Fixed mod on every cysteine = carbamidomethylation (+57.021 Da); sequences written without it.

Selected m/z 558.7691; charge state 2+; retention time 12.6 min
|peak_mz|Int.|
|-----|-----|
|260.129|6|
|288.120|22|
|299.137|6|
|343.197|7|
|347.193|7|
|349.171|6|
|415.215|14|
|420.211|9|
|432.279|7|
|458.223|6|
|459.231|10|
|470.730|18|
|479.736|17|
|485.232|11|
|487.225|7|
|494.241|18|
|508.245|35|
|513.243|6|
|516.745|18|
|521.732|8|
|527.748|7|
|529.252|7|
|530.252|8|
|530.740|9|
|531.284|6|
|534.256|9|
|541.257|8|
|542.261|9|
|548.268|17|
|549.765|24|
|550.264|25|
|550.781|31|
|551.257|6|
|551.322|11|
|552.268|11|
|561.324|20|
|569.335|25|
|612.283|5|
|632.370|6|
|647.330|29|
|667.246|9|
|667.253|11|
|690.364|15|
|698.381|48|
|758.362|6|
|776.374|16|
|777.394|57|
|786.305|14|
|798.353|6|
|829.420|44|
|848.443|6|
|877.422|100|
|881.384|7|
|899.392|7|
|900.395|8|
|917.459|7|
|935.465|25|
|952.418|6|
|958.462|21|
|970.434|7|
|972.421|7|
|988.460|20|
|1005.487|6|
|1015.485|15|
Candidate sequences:
  TGEMEHTLAK (prob. 99%)
Modifications: none; Formula: C46H77N13O17S; Bond coverage: 9 of 9; Observed mass: 1115.524 Da
Assignments:
b3 288.120
y7²⁺ 415.215
y4 432.279
y8-H2O²⁺ 470.730
y8²⁺ 479.736
y9²⁺ 508.245
parent-H2O²⁺ 549.765
parent-H2O²⁺ M+1 550.264
y5-H2O 551.322
y5 569.335
b6-H2O 667.253
y6 698.381
b7 786.305
y7 829.420
b8-H2O 881.384
b8 899.392
b8 M+1 900.395
b9-H2O 952.418
y8 958.462
b9 970.434
y9 1015.485

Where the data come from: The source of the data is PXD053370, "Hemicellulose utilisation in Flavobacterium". In terms of species, the sample is from Flavobacterium sp. F52. Sample details: material: whole cells; medium: minimal A medium with glucose. Protease for the digest: trypsin. Mass spectrometer used: Orbitrap Fusion.